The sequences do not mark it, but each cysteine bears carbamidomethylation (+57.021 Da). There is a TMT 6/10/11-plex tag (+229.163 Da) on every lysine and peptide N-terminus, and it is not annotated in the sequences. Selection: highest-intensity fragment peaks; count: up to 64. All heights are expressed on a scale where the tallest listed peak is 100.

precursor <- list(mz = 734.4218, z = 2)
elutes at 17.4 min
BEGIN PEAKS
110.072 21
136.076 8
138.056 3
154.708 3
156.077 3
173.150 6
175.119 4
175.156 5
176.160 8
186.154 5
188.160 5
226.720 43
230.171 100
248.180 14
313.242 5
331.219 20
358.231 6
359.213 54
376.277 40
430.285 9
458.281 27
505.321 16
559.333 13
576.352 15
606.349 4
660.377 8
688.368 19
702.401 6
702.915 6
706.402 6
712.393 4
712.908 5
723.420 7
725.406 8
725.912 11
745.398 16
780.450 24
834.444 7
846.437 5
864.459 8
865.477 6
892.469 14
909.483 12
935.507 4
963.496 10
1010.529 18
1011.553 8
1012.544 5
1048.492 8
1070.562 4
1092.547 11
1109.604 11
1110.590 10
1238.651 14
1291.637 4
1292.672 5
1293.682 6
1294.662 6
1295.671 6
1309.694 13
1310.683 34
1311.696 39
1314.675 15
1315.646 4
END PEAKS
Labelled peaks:
intact tag	230.171
a1	331.219
b1	359.213
y1	376.277
a2	430.285
b2	458.281
y2	505.321
b3	559.333
y3	576.352
a4	660.377
b4	688.368
y4-17	706.402
y4	723.420
precursor-18^2	725.406
precursor-17^2	725.912
b5	745.398
y5	780.450
a6	864.459
a6 iso1	865.477
b6	892.469
y6	909.483
a7	935.507
b7	963.496
y7	1010.529
b8	1092.547
y8	1109.604
y8 iso1	1110.590
Peptide: EVTEGFAEK, 0.99
Elemental formula: C60[13C]8H108N12[15N]2O21
Precursor mass error: +18.2 ppm
Bonds covered: 8 of 8
Neutral mass: 1466.829 Da

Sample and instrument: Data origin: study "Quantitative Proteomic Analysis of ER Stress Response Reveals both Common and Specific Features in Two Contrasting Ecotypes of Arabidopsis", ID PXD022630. The sample was taken from Arabidopsis thaliana. Conditions of this sample: material: whole seedlings. The protease used was trypsin. Mass spectrometer Q Exactive, fragmentation HCD.